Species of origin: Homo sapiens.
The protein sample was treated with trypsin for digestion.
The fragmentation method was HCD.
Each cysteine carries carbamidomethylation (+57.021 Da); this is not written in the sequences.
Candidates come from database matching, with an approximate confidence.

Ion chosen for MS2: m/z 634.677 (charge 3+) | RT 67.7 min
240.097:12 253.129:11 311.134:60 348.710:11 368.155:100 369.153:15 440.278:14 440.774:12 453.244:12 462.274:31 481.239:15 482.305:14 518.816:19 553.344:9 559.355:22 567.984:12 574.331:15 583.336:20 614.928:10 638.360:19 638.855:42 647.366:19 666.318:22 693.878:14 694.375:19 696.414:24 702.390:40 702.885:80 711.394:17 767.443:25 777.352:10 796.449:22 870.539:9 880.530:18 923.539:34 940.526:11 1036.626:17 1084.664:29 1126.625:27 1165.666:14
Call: (-17.03)-QAQGLQQELGGLHSALLR
Match confidence: near certain
Mods: cyclisation to pyroglutamate on the N-terminus
Chemical formula: C82H136N26O26
Share of listed intensity explained: 68%
Taxon: Homo sapiens
Peaks accounted for: 559.355 = y5 | 696.414 = y6 | 348.710 = y6 2+ | 923.539 = y9 | 462.274 = y9 2+ | 1036.626 = y10 | 518.816 = y10 2+ | 1165.666 = y11 | 583.336 = y11 2+ | 647.366 = y12 2+ | 711.394 = y13 2+ | 796.449 = y15 2+ | 311.134 = b3 | 368.155 = b4 | 481.239 = b5 | 574.331 = y11-H2O 2+ | 638.360 = y12-H2O 2+ | 638.855 = y12-NH3 2+ | 702.390 = y13-H2O 2+ | 702.885 = y13-NH3 2+ | 453.244 = a5